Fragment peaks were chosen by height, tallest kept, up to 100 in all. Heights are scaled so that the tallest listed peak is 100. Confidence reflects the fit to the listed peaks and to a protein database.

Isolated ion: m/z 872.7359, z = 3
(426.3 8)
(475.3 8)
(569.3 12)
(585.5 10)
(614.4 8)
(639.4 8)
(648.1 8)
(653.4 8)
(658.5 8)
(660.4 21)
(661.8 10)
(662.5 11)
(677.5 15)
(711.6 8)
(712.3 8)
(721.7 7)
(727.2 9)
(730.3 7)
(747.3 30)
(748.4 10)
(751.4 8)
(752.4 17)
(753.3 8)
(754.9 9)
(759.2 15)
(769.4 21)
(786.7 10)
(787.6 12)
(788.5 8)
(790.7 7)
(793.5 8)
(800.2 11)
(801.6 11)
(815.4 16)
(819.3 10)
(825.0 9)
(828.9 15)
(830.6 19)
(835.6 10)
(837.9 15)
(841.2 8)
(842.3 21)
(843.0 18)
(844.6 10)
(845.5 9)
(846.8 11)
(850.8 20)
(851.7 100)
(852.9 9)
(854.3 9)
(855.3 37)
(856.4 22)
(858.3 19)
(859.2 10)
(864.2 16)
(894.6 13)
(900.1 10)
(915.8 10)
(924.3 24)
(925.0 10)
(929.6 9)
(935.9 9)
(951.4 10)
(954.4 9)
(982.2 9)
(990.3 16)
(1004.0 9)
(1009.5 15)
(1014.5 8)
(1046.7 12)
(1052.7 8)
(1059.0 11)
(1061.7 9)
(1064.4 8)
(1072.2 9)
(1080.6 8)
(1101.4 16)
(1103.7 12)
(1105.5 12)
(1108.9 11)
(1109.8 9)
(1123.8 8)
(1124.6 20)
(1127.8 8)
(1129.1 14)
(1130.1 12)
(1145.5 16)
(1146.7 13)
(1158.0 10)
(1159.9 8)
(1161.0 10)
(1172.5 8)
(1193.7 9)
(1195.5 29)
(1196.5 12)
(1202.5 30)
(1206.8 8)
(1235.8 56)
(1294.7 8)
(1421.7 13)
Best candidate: (+57.02)-GVNFYMPEDVLVADDFSNDANVK (60%)
Interpreted peaks: 660.4 = y6, 894.6 = y8, 1009.5 = y9, 1124.6 = y10, 1195.5 = y11, 1294.7 = y12, 648.1 = y12++, 1202.5 = y21++, 475.3 = b4, 769.4 = b6, 661.8 = b11++, 1421.7 = b12, 711.6 = b12++, 1129.1 = b20++, 1235.8 = b22++, 730.3 = y7-NH3, 751.4 = b6-H2O, 747.3 = b13++ or y7, 1196.5 = y11 iso1

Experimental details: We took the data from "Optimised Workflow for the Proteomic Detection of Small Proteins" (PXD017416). Sample origin: Bacillus subtilis subsp. subtilis str. 168. The sample: strain: 168 trp+; material: cells; extract: Lys-C digest; method: LTQ Orbitrap Elite, CID. The data were collected using CID fragmentation. Low-resolution MS/MS; allow 0.5 m/z on fragment masses.